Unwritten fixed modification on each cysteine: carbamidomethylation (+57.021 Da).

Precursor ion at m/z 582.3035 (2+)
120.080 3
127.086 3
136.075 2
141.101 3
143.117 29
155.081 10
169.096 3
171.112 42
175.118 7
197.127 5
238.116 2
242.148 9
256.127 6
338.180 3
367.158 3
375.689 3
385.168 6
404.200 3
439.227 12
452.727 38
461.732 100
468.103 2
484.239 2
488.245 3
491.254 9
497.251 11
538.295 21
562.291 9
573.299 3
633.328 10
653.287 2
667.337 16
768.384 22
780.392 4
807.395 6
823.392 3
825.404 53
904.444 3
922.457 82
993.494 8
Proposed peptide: GLAPGTEVTYR, confident, 99%
Modifications: none
Calculated monoisotopic mass: 1162.5982 Da
Precursor mass error: -5.0 ppm
Matched intensity: 91%
Bonds covered: 9 of 10
Species: Homo sapiens
Measured neutral mass: 1162.592 Da
Fragment ions:
127.086  int(PG-CO)
136.075  imm. Y
141.101  int(AP-CO)
143.117  a2+
155.081  int(PG)
169.096  int(AP)
171.112  b2+
175.118  y1+
238.116  int(PGT-H2O)
242.148  b3+
256.127  int(PGT)
338.180  y2+
375.689  y6-H2O++
385.168  int(PGTE)
404.200  y7-H2O++
439.227  y3+
452.727  y8-H2O++
461.732  y8++
484.239  int(PGTEV)
488.245  y9-H2O++
497.251  y9++
538.295  y4+
573.299  prec-H2O++
667.337  y5+
768.384  y6+
807.395  y7-H2O+
825.404  y7+
904.444  y8-H2O+
922.457  y8+
993.494  y9+

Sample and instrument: Derived from Homo sapiens. Spectra were acquired by HCD fragmentation.